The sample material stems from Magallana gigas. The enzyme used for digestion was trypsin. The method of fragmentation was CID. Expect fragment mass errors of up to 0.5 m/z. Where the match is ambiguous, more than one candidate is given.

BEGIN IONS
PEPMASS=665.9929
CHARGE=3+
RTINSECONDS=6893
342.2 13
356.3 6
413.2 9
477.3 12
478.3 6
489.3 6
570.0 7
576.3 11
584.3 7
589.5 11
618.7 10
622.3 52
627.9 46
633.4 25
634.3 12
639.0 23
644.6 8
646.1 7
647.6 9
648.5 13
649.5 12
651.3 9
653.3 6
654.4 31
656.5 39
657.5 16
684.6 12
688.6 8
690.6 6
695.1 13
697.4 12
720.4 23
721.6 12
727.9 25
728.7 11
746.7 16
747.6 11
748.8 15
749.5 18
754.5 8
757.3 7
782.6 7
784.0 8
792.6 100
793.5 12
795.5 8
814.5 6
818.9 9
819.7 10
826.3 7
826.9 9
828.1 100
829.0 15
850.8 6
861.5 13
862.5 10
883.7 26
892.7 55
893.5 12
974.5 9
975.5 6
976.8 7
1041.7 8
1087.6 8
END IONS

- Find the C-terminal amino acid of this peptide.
  Lysine (K).

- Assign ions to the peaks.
  342.2 b3 | 413.2 b4 | 570.0 y9^2 | 589.5 b10^2 | 639.0 b11^2 | 684.6 y11^2 | 720.4 y6 | 748.8 y12^2 | 792.6 y13^2 | 795.5 b14^2 | 828.1 y14^2 | 892.7 y15^2

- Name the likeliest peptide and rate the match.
  DPEASENDRYVALEFLK
Confidence: 99%

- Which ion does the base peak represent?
  m/z 792.6 is identified as y13^2, representing the last 13 residues (SENDRYVALEFLK), charge 2+.

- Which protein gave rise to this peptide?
  fumarate hydratase (CGI_10019072, K1QCF5), residues 103 to 119; number of other genes with the same peptide: 1.

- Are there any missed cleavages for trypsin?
  The sequence shows 1: after R9.

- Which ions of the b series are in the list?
  b3, b4, b10, b11 and b14.